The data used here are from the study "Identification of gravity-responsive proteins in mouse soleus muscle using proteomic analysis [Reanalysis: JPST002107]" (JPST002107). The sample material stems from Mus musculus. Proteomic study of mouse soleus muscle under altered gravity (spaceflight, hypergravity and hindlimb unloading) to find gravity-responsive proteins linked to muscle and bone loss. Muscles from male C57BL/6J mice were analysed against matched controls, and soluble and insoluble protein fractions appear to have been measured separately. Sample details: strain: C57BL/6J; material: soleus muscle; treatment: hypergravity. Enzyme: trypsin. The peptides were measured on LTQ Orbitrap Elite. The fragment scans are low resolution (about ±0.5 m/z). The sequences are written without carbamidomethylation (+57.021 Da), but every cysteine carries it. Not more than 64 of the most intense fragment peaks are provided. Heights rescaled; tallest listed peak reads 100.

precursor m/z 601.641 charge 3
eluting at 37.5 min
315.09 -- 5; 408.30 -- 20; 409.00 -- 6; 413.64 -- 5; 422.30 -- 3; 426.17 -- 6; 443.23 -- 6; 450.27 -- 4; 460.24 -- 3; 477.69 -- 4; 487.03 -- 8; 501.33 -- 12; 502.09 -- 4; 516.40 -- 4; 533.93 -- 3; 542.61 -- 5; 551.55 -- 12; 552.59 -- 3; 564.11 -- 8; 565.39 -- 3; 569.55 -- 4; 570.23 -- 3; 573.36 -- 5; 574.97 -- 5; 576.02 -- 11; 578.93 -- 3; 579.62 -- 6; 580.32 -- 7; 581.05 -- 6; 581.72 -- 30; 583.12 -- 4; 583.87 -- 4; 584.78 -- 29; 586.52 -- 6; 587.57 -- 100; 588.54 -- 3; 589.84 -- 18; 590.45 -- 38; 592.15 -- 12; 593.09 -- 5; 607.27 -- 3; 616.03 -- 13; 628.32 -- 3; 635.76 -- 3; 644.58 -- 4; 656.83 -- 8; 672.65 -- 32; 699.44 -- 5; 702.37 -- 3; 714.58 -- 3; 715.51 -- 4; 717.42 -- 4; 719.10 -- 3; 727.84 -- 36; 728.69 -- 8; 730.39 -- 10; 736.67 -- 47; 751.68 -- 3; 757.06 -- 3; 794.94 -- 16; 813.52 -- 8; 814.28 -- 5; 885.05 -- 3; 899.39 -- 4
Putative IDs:
* CK[+43.0058]QLEEEQQALQKK - 0.55
* [+43.0058]-CKQLEEEQQALQKK - 0.30
Protein's organism: Mus musculus
Ions assigned, assuming the first: 587.57 = y5 | 736.67 = y12^2 | 672.65 = y11^2 | 616.03 = y10^2 | 551.55 = y9^2 | 487.03 = y8^2 | 573.36 = b4 | 516.40 = y4 | 715.51 = y6 | 588.54 = y5 isotope | 702.37 = b5 | 460.24 = b3